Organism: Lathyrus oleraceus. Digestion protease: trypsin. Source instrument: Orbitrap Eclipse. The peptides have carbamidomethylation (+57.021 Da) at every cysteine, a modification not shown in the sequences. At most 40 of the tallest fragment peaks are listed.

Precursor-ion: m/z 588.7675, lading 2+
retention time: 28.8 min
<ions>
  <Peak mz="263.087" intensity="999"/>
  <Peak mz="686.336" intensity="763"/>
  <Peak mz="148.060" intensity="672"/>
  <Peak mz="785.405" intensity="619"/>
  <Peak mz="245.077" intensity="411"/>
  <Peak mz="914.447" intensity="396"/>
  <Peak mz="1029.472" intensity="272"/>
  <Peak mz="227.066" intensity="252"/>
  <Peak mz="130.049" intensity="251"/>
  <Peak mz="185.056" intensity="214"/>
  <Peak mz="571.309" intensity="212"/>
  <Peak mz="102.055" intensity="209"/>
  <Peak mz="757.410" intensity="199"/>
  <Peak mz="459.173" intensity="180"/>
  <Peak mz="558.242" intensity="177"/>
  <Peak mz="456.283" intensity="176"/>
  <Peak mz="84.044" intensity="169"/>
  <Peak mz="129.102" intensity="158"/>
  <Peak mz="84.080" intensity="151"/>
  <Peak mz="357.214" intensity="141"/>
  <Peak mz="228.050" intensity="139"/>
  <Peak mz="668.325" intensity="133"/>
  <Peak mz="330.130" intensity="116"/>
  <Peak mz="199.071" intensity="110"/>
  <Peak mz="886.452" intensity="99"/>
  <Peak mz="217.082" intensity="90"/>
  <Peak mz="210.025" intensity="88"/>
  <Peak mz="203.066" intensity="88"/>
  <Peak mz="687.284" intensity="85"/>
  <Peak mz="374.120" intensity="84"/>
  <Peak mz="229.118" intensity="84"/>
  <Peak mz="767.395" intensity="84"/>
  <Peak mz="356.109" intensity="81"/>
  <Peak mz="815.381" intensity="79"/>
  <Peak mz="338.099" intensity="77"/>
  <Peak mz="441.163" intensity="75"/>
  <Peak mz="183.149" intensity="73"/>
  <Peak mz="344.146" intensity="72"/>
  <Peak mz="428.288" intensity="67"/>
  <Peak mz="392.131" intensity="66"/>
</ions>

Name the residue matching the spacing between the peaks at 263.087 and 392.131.
The peaks are 129.044 apart, matching glutamate (E) with residue mass 129.043.

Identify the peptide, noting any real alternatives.
KVEVDDVEDE - almost certain, 99%

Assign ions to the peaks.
{"E-H2O immonium": 84.044, "K-NH3 immonium": 84.080, "E immonium": 102.055, "y1-H2O": 130.049, "y1": 148.060, "int. VE": 229.118, "y2-H2O": 245.077, "y2": 263.087, "int. VDD": 330.130, "int. EVD": 344.146, "b3": 357.214, "y3-H2O": 374.120, "y3": 392.131, "a4": 428.288, "b4": 456.283, "int. EVDD": 459.173, "b5": 571.309, "b6-H2O": 668.325, "b6": 686.336, "a7": 757.410, "b7-H2O": 767.395, "b7": 785.405, "a8": 886.452, "b8": 914.447, "b9": 1029.472}

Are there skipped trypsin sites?
1, namely after K1.